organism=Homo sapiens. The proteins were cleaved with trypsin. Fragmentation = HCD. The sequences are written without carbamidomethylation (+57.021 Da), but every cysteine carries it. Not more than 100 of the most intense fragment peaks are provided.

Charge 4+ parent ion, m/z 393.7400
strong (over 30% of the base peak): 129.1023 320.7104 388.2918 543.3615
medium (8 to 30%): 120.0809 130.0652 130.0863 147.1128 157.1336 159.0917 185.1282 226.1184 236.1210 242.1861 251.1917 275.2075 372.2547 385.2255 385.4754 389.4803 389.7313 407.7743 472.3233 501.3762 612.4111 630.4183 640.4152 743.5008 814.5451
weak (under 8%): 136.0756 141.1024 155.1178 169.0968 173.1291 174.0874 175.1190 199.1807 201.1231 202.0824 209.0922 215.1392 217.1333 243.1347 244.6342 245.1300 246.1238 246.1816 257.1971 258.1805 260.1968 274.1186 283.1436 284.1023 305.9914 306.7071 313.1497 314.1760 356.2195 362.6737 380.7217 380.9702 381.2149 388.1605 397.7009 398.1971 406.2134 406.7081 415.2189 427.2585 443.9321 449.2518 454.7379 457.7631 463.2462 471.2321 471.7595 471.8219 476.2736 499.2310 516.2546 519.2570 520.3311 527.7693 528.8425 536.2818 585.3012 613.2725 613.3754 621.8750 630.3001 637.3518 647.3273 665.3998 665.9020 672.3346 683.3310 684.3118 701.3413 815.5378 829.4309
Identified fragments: {"y1+": 147.1128, "y2+": 275.2075, "y3+": 388.2918, "y4+": 501.3762, "y4++": 251.1917, "y5+": 630.4183, "y6+": 743.5008, "y6++": 372.2547, "y7+": 814.5451, "y7++": 407.7743, "y8++": 471.8219, "y9++": 528.8425, "y11++": 665.3998, "y11+++": 443.9321, "b4+": 516.2546, "b5+": 630.3001, "b7+": 829.4309, "b7++": 415.2189, "b8++": 471.7595, "b9++": 536.2818, "y1-H2O+": 129.1023, "y1-NH3+": 130.0863, "y2-H2O+": 257.1971, "y2-NH3+": 258.1805, "y5-H2O+": 612.4111, "y5-H2O++": 306.7071, "y9-NH3++": 520.3311, "b2-NH3+": 226.1184, "b3-NH3+": 313.1497, "b4-NH3+": 499.2310, "b5-NH3+": 613.2725, "b7-H2O++": 406.2134, "b7-NH3++": 406.7081, "b8-NH3++": 463.2462, "b9-NH3++": 527.7693, "precursor-NH3++++": 389.4803, "int(LEL)": 356.2195, "int(NSW)": 388.1605, "int(ALEL)": 427.2585, "Imm-W": 159.0917, "precursor-NH3++++ 13C": 389.7313, "y11++ 13C": 665.9020}
Proposed sequence: KNSWNKALELLKK
Estimated confidence: 90%
Alternative assignments: n/a
Calculated monoisotopic mass: 1570.9195 Da; Mass error: +7.2 ppm; Share of listed intensity explained: 54%; Organism: Homo sapiens; Observed mass: 1570.931 Da; Order not fixed by the main ion series: K1-N2, S3-W4